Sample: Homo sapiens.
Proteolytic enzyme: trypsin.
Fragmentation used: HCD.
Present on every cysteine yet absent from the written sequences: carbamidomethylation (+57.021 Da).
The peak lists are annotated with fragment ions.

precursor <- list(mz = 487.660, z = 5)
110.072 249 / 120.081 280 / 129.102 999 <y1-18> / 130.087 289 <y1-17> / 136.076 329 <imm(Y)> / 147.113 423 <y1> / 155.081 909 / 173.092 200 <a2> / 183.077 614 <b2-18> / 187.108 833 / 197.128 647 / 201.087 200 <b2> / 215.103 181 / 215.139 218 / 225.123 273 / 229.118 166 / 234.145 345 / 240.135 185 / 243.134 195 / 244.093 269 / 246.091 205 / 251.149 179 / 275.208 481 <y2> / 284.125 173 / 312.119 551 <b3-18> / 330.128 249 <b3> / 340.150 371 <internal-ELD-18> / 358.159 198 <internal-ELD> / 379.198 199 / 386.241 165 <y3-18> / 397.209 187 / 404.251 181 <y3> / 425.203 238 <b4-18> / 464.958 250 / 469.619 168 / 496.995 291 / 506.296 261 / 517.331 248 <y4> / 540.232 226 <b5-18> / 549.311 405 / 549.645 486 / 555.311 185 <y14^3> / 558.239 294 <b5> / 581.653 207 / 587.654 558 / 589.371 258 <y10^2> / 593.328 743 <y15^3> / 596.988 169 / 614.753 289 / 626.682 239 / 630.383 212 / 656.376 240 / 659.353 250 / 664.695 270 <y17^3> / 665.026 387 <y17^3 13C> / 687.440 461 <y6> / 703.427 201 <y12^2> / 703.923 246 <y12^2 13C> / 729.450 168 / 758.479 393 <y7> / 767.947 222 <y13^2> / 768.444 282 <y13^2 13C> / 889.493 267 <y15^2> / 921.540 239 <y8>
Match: EAELDVNEELDKKYAGLLEKK
ID confidence: 0.99
Next best: nothing close
Elemental formula: C107H176N26O38
Calculated monoisotopic mass: 2433.2639 Da
Share of listed intensity explained: 51%
Source protein: Platelet-activating factor acetylhydrolase IB subunit beta (PAFAH1B1, P43034)
Residues whose order the peaks leave open: E1-A2, L10-D11, G16-L17